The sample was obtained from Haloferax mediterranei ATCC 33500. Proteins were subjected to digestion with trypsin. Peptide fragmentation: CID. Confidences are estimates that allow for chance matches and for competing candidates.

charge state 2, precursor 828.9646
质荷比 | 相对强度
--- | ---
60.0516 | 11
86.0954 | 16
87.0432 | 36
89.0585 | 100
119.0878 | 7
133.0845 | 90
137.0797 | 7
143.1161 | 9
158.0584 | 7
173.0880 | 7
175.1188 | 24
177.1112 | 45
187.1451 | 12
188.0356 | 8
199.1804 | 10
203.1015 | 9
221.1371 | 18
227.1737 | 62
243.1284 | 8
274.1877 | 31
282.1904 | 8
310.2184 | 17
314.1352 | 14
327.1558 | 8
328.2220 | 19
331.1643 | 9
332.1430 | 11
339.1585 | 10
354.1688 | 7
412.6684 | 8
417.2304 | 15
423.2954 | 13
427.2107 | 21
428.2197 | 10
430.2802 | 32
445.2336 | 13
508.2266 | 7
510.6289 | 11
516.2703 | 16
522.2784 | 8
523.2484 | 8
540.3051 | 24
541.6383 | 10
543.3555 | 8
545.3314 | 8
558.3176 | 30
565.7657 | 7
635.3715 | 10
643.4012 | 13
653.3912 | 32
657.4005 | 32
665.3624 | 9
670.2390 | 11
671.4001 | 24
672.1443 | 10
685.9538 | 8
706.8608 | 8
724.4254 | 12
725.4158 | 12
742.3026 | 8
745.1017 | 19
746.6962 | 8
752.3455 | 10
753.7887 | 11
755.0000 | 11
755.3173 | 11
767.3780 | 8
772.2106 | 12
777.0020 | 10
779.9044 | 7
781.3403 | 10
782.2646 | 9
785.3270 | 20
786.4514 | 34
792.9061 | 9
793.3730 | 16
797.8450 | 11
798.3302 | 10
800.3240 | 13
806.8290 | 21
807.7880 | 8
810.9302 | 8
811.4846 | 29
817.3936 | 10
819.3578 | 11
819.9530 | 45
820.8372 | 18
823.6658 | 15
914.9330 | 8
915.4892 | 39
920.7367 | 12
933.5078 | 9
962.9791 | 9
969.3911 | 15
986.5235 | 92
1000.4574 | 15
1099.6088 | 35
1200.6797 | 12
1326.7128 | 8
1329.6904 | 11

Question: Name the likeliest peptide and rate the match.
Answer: LLTETIAEENLGVVR (very high)

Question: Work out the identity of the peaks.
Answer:
immonium L/I	86.0954
y_1	175.1188
a_2	199.1804
b_2	227.1737
y_2	274.1877
b_3-H2O	310.2184
int(TET-H2O)	314.1352
b_3	328.2220
int(TET)	332.1430
y_4	430.2802
b_5-H2O	540.3051
y_5	543.3555
b_5	558.3176
a_6	643.4012
b_6-H2O	653.3912
y_6	657.4005
y_12++	665.3624
b_6	671.4001
y_13-H2O++	706.8608
b_7-H2O	724.4254
y_7	786.4514
p-H2O++	819.9530
y_8	915.4892
y_9	986.5235
y_10	1099.6088
y_11	1200.6797
y_12	1329.6904

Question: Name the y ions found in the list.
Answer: y1, y2, y4, y5, y6, y7, y8, y9, y10, y11 and y12.